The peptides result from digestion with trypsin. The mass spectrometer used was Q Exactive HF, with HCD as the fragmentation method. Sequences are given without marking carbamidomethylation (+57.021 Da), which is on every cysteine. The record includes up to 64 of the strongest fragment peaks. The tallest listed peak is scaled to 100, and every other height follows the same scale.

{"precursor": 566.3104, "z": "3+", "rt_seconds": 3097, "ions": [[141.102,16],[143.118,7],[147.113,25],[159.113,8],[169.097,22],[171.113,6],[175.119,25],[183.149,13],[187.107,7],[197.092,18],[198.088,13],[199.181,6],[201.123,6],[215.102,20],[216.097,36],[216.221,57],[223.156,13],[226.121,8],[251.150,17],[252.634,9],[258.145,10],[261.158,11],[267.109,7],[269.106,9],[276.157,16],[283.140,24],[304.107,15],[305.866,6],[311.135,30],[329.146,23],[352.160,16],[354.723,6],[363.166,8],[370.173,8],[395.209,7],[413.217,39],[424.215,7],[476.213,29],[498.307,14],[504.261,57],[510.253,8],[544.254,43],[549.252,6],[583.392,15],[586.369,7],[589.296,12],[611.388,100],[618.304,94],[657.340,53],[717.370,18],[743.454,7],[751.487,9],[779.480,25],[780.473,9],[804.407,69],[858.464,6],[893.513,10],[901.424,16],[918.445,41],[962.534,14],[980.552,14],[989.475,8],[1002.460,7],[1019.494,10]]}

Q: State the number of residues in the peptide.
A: The peptide has 15 residues.

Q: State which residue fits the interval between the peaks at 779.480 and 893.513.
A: The gap comes to 114.033. The residue that fits is asparagine (N), residue mass 114.043.

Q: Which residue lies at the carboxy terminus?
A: Arginine [R].

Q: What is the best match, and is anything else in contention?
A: IRDLLPANSVNPMTR (99%)

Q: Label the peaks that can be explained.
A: 175.119 y1+, 504.261 y4+, 252.634 y4++, 618.304 y5+, 717.370 y6+, 804.407 y7+, 918.445 y8+, 989.475 y9+, 498.307 b4+, 611.388 b5+, 354.723 b6++, 779.480 b7+, 893.513 b8+, 980.552 b9+, 901.424 y8-NH3+, 962.534 b9-H2O+, 583.392 a5+, 751.487 a7+, 141.102 PA-CO internal, 159.113 SV-CO internal, 169.097 PA internal, 187.107 SV internal, 283.140 PAN internal, 370.173 PANS internal

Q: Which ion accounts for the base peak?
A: m/z 611.388, ion b5+, the first 5 residues (IRDLL), charge 1+.

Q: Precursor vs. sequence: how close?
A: Theoretical m/z 566.3103; mass error +0.2 ppm.

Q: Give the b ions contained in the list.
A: b4, b5, b6, b7, b8 and b9.

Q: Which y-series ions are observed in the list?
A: y1, y4, y5, y6, y7, y8 and y9.